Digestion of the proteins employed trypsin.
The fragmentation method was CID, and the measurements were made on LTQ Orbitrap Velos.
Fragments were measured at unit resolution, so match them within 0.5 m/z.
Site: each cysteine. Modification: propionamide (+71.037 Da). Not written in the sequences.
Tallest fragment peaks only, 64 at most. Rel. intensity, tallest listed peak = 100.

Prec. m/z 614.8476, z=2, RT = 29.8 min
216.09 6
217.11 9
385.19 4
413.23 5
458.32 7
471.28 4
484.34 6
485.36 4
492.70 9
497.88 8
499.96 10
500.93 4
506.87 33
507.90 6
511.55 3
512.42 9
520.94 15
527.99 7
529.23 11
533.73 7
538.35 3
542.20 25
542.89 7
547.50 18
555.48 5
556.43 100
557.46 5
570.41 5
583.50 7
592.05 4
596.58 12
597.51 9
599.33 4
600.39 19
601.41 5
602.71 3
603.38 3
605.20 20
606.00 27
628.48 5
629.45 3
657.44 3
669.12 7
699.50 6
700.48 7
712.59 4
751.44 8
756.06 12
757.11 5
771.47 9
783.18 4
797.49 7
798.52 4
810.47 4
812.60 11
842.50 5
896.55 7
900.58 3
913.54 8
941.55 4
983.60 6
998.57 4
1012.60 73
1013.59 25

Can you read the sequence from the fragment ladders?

Precursor: m/z 614.8476; charge: 2+; neutral mass: 1227.681 Da.

y ladder, starting at 19.018 for water plus a proton, read from the C-terminus:
y2 217.11: +198.09 = a gap that could be P + T, or V + V
y? 700.48: +483.37 = an unassigned stretch
y? 771.47: +70.99 = A
y? 900.58: +129.11 = E
y? 1013.59: +113.01 = L/I
Delta mass, final y ion to intact peptide (MH+): 215.10 = a gap that could be K/Q + S, or N + T

Beginning at a proton (1.007), read the b ions from the N-terminus:
b2 216.09: +215.08 = a gap that could be K/Q + S, or N + T
b4 458.32: +242.23 = a gap that could be E + L/I, or K/Q + N
b5 529.23: +70.91 = A
b6 600.39: +71.16 = A
b7 657.44: +57.05 = G
b9 842.50: +185.06 = a gap that could be A + N, or G + K/Q
b10 913.54: +71.04 = A
b11 1012.60: +99.06 = V
Mass difference, last b ion to MH+ minus H2O: 198.08 = a gap that could be P + T, or V + V

Reading, N- to C-terminus: [215.08]LEAAG[185.06]AV[198.09] (unresolved stretches are given as masses). L = Leu or Ile.

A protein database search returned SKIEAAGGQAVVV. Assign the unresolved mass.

SK weighs 215.127, for the gap of 215.08.
GQ weighs 185.080, for the gap of 185.06.
VV weighs 198.137, for the gap of 198.09.
Its calculated mass is 1227.682 Da, and the precursor gives 1227.681.

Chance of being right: 0.99
Matched peaks: [(556.43, "b12++"), (1012.60, "b11"), (506.87, "b11++"), (606.00, "precursor-H2O++"), (1013.59, "y11"), (600.39, "b6"), (529.23, "b5"), (217.11, "y2"), (771.47, "y9"), (512.42, "b5-NH3"), (913.54, "b10"), (896.55, "b10-NH3"), (700.48, "y8"), (458.32, "b4"), (216.09, "b2"), (842.50, "b9"), (601.41, "b6 iso1"), (900.58, "y10"), (657.44, "b7")]